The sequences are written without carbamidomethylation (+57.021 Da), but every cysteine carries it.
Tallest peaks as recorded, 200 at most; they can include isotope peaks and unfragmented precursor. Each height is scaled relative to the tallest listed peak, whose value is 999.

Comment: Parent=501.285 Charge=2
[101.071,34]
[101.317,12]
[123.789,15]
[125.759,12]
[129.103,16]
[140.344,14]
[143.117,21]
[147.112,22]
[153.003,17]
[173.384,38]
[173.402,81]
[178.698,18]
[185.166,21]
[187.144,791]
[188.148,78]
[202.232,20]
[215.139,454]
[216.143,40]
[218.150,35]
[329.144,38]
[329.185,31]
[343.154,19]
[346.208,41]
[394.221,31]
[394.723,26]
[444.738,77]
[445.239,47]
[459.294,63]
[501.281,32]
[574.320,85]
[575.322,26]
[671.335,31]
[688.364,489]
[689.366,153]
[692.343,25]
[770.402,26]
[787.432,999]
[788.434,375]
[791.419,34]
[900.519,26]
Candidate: TLVNDLQAK (99%)
Modifications: none
Formula: C43H76N12O15
Calculated monoisotopic mass: 1000.5553 Da
Explained intensity: 89%
Bonds covered: 8 of 8
Precursor neutral mass: 1000.555 Da
Residues the ladder does not order: none
Annotation:
- y1, 147.112
- y2, 218.150
- y3, 346.208
- y4, 459.294
- y5, 574.320
- y6, 688.364
- y7, 787.432
- y7^2+, 394.221
- y8, 900.519
- b2, 215.139
- y1-H2O, 129.103
- y3-NH3, 329.185
- y6-NH3, 671.335
- y7-NH3, 770.402
- a2, 187.144
- VND internal, 329.144
- immonium Q, 101.071
- a2 isotope, 188.148
- b2 isotope, 216.143
- y7^2+ isotope, 394.723
- y5 isotope, 575.322
- y6 isotope, 689.366
- y7 isotope, 788.434

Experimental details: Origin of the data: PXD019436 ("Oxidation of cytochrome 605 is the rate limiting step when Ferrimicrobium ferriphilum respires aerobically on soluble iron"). organism=Ferrimicrobium acidiphilum DSM 19497. Recorded for this sample: run type: fraction series; strain: DSM 19497; material: cells; fraction: basic reverse phase fraction 01. Digestion of the proteins employed trypsin. The instrument was Orbitrap Fusion, and the fragmentation method was HCD.